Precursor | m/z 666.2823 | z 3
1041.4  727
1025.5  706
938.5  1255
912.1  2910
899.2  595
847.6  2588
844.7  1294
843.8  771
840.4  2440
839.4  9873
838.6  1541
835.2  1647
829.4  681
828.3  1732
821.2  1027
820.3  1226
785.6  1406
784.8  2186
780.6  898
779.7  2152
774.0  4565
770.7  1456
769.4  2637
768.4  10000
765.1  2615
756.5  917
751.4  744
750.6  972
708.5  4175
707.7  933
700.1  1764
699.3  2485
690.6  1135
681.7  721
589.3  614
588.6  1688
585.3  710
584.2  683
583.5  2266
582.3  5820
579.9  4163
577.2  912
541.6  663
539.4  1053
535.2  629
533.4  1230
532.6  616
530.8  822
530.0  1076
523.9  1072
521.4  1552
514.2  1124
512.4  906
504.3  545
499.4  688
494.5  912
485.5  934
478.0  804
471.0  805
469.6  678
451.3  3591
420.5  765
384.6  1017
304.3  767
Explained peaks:
304.3,y2 +ER
451.3,y3 +F
582.3,y4 +M
768.4,y5 +W
839.4,y6 +A
420.5,y6^2+
938.5,y7 +V
1025.5,y8 +S
585.3,y10^2+ +SG
699.3,b7
828.3,b8 +E
579.9,b12^2+
708.5,b14^2+ +AW
774.0,b15^2+ +M
847.6,b16^2+ +F
912.1,b17^2+ +E
751.4,y5-17
1041.4,b11-18
521.4,b11-18^2+
765.1,b15-18^2+
838.6,b16-18^2+
583.5,y4 M+1
769.4,y5 M+1
840.4,y6 M+1
Candidates, best first:
#1 SHDGNMGESGSVAWMFER	almost certain, 99%
Mods: none | Cleavages seen: 10 of 17 | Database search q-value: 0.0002 | Source protein: Probable transcriptional regulatory protein Bd1964 (Bd1964, P62033) | Position in protein: 116-133 | Species: Bdellovibrio bacteriovorus | Precursor neutral mass: 1995.825 Da | Order not fixed by the main ion series: S1-G7, S9-G10

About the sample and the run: Recorded for this sample: organism: Bdellovibrio bacteriovorus; material: cells; extract: sucrose gradient top fraction (soluble cytosolic proteins); method: LTQ Orbitrap Velos, CID, 120 min stepped gradient. Digestion: trypsin. Fragmentation was carried out by CID. Low-resolution MS/MS; allow 0.5 m/z on fragment masses.